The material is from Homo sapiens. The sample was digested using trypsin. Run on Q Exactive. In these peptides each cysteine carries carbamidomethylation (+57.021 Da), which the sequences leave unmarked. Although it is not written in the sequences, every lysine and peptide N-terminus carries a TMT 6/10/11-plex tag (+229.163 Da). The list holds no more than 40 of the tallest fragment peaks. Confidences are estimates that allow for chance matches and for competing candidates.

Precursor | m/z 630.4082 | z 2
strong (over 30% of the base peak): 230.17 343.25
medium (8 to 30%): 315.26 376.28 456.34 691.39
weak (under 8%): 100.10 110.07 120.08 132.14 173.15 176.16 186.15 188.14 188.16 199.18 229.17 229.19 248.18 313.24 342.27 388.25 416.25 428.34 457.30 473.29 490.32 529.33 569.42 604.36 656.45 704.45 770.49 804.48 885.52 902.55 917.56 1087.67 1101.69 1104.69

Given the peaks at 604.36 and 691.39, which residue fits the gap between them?
The two peaks differ by 87.03; this matches serine (S), residue mass 87.03.

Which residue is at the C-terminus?
K = lysine.

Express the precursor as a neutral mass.
With 1.00728 as the proton mass, (m/z − 1.00728) × 2 = 1258.802 Da.

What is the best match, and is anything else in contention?
LIISNNK
Est. probability: 95%
Not ruled out: n/a

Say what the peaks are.
230.17 -> whole tag, 343.25 -> b1, 456.34 -> b2, 315.26 -> a1, 691.39 -> y4, 376.28 -> y1, 569.42 -> b3, 490.32 -> y2, 604.36 -> y3, 428.34 -> a2, 804.48 -> y5, 656.45 -> b4, 917.56 -> y6, 770.49 -> b5, 473.29 -> y2-NH3

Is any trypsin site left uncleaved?
Missed sites: 0.

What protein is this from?
Leucine-rich repeat-containing protein 40 (LRRC40, Q9H9A6), residues 87 to 93 (shared; other genes: 3).

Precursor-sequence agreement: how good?
The m/z calculates to 630.4080, so the error is +0.3 ppm.